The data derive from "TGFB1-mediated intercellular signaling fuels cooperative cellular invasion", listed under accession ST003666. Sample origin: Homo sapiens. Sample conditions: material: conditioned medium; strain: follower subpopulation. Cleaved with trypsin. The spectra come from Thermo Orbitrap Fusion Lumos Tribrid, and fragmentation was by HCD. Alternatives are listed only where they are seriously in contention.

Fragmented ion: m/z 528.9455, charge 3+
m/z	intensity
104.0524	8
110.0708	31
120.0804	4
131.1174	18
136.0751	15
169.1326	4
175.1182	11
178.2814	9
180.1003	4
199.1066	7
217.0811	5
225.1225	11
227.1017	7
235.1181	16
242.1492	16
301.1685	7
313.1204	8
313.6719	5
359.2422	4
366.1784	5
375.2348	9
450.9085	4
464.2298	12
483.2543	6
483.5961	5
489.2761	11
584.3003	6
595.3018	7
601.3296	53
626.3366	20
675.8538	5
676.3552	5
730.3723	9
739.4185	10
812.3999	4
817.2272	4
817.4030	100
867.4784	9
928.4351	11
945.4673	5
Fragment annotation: 175.1182 y1; 489.2761 y4; 626.3366 y5; 313.6719 y5(2+); 739.4185 y6; 867.4784 y7; 675.8538 y12(2+); 450.9085 y12(3+); 483.2543 y13(3+); 235.1181 b2; 110.0708 imm. H; 676.3552 y12(2+)+i
Likeliest peptide: HPPEASVQIHQVSR
Confidence in the match: strong
Lower-ranked matches: none found
Modified residues: none
Error: -1.4 ppm
Bonds covered: 7 of 13
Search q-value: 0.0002
From protein: Latent-transforming growth factor beta-binding protein 1 (LTBP1, Q14766)
Organism: Homo sapiens
Neutral mass: 1583.815 Da